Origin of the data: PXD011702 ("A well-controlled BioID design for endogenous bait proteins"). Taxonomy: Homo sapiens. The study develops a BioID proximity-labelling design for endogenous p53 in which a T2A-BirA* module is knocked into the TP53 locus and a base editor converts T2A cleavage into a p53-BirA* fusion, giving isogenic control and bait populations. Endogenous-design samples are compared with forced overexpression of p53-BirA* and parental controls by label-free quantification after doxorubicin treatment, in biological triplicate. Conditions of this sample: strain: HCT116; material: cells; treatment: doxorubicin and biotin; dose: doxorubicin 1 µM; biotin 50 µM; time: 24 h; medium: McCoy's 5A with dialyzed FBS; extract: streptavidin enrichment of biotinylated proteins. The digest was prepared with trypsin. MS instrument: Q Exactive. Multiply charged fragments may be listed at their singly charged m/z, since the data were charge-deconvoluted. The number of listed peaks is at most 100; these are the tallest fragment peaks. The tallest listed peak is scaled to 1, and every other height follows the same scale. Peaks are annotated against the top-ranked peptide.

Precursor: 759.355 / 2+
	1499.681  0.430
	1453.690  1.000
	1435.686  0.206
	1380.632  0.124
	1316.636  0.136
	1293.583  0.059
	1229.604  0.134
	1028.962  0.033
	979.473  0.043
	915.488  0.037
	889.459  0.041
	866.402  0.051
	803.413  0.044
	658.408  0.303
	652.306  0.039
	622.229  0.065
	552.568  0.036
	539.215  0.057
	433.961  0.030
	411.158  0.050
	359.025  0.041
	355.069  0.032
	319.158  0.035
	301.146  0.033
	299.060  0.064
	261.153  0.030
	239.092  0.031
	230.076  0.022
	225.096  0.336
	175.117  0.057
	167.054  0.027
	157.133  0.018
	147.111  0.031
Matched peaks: 175.117 (y(1) +R) | 866.402 (y(8)) | 979.473 (y(9) +L) | 1293.583 (y(12) +GEQ) | 1380.632 (y(13) +S) | 225.096 (b(2) +HS) | 411.158 (b(4) +GE) | 539.215 (b(5) +Q) | 652.306 (b(6) +L) | 915.488 (y(9)-CH4SO) | 1229.604 (y(12)-CH4SO) | 1316.636 (y(13)-CH4SO)
Candidate: HSGEQLGETLGM(+15.99)SR
Probability: 90%
Intensity explained: 31%
Bond coverage: 6 of 13
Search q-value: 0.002
Protein: Bifunctional ligase/repressor BirA (birA, P06709)
Cleavage: one end was not made by the enzyme